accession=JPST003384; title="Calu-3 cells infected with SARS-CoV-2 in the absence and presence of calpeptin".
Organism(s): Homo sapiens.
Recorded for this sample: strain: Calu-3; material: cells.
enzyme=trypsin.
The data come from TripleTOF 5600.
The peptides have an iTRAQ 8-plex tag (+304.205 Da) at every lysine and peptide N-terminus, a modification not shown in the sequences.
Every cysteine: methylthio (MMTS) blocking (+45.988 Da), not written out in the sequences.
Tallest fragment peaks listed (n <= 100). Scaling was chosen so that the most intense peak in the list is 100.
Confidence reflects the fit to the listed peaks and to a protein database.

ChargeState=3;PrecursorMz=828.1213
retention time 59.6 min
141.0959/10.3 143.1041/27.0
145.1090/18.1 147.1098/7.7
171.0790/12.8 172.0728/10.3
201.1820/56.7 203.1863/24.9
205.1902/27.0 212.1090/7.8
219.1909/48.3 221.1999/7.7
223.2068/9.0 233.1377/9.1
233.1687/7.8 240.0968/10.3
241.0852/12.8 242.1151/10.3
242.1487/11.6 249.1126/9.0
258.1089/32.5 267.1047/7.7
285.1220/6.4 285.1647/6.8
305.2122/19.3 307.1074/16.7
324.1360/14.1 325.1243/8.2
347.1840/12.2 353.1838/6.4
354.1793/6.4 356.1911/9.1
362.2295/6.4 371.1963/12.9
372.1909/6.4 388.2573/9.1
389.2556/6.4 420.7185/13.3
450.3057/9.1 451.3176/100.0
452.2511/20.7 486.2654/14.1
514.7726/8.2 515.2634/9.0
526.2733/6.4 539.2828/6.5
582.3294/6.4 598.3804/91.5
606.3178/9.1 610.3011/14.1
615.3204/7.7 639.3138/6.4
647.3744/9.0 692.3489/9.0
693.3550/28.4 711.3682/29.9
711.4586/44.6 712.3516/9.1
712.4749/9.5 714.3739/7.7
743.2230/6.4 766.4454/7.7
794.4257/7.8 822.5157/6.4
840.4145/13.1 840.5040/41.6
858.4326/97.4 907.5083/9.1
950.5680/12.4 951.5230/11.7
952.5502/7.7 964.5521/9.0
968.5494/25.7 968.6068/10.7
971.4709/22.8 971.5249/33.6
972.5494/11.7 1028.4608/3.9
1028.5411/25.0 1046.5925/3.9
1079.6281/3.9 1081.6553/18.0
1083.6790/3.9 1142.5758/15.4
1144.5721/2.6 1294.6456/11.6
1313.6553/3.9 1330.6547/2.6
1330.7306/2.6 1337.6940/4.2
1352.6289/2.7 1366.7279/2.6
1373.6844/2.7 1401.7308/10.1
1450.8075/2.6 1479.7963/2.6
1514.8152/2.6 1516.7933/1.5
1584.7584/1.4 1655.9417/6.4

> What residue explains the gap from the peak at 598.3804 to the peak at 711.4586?
For a gap of 113.0782, the match is leucine or isoleucine (L/I), with residue mass 113.0841.

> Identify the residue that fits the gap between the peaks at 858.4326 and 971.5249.
Gap 113.0923: leucine or isoleucine (L/I), residue mass 113.0841.

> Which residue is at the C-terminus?
Lysine, i.e. K.

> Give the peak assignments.
  172.0728 GN internal
  240.0968 QE-H2O internal
  242.1487 IQ internal
  258.1089 QE internal
  305.2122 cleaved tag
  451.3176 y(1)
  452.2511 b(1)
  539.2828 b(2)
  582.3294 a(3)
  598.3804 y(2)
  693.3550 b(4)-H2O
  711.3682 b(4)
  711.4586 y(3)
  822.5157 y(4)-H2O
  840.4145 b(5)-H2O
  840.5040 y(4)
  858.4326 b(5)
  950.5680 y(5)-H2O
  971.5249 b(6)
  972.5494 y(15)^2
  1028.5411 b(7)
  1081.6553 y(6)
  1142.5758 b(8)
  1313.6553 b(10)-NH3
  1330.6547 b(10)
  1337.6940 b(11)-CH4SO

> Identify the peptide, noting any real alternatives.
M(ox)SATFIGNSTAIQELFK
Posterior probability: 0.95
Other possibilities: nothing close